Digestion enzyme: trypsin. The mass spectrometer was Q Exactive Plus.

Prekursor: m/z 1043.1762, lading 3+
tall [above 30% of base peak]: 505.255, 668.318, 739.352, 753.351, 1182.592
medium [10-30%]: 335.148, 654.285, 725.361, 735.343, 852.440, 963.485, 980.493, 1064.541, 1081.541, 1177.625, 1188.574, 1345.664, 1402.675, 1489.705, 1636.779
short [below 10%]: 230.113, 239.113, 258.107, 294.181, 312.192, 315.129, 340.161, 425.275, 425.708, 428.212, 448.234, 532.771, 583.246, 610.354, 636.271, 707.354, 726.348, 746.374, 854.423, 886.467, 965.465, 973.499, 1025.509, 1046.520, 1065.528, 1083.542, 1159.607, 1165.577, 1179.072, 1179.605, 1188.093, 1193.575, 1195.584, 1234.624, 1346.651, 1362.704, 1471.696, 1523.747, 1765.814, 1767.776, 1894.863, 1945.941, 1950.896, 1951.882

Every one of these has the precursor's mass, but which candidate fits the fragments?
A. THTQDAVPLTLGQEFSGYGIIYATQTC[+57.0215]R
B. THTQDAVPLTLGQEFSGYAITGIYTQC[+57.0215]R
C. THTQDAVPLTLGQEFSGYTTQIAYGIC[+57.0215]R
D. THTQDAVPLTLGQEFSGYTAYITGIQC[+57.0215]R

C

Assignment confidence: 99%
Fragment assignments: 230.113: internal TQ, 239.113: b2+, 258.107: internal QE, 294.181: internal PLT-H2O, 312.192: internal PLT, 315.129: internal QDA, 335.148: y2+, 340.161: b3+, 425.275: internal PLTL, 425.708: b8++, 428.212: internal LGQE, 448.234: y3+, 505.255: y4+, 532.771: b10++, 583.246: b5+, 610.354: internal PLTLGQ, 636.271: b6-H2O+, 654.285: b6+, 668.318: y5+, 725.361: a7+, 735.343: b7-H2O+, 739.352: y6+, 746.374: b14++, 753.351: b7+, 852.440: y7+, 854.423: b16-H2O++, 963.485: b9+, 980.493: y8+, 1046.520: b10-H2O+, 1064.541: b10+, 1081.541: y9+, 1159.607: b11-H2O+, 1165.577: y10-NH3+, 1177.625: b11+, 1179.072: y21-H2O++, 1182.592: y10+, 1188.093: y21++, 1234.624: b12+, 1345.664: y11+, 1362.704: b13+, 1402.675: y12+, 1471.696: y13-H2O+, 1489.705: y13+, 1636.779: y14+, 1765.814: y15+, 1945.941: b18+, 1950.896: y17+